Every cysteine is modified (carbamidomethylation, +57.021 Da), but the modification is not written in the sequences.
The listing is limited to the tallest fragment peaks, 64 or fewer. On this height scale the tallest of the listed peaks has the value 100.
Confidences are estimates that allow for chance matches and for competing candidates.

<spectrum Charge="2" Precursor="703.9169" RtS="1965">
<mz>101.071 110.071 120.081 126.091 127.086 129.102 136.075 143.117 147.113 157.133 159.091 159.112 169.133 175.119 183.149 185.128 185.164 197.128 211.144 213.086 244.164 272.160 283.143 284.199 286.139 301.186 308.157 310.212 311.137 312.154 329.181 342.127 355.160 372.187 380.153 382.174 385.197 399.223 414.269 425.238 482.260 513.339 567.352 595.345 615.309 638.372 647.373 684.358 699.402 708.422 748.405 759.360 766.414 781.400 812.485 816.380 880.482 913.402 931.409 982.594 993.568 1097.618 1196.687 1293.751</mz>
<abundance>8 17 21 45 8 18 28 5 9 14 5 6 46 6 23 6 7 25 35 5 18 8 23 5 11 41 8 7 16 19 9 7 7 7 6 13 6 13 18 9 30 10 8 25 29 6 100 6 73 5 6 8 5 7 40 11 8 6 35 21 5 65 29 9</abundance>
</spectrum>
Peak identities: 147.113 y1, 244.164 y2, 301.186 y3, 414.269 y4, 513.339 y5, 699.402 y7, 812.485 y8, 982.594 y9, 1097.618 y10, 1196.687 y11, 1293.751 y12, 647.373 y12 2+, 211.144 b2, 310.212 b3, 425.238 b4, 595.345 b5, 708.422 b6, 993.568 b9, 129.102 y1-H2O, 638.372 y12-H2O 2+, 183.149 a2, 567.352 a5, 169.133 int(PV-CO), 197.128 int(PV), 286.139 int(DK(+42.01)), 312.154 int(PVD), 399.223 int(DK(+42.01)I), 482.260 int(PVDK(+42.01)), 126.091 immonium K(ac)-NH3, 143.117 immonium K(ac)
Possible peptides:
1) IPVDK(+42.01)IGEVIGPK, very strong
PTMs: acetylation on K5
Calculated mass: 1405.8181 Da
Mass error: +0.8 ppm
Bonds covered: 11 of 12
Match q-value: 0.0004
From protein: Polyribonucleotide nucleotidyltransferase (pnp, Q8CJQ6)
Location: 587-599
Taxon: Streptomyces coelicolor
Neutral mass: 1405.819 Da

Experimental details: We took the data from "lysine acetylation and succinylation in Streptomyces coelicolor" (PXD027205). Source species: Streptomyces coelicolor. Recorded for this sample: strain: M145; material: mycelium cells; medium: TSB with 50 mM glucose; time: log phase, 2 days. Protein digestion was performed with trypsin. Fragmentation was carried out by HCD, with Q Exactive HF-X as the instrument.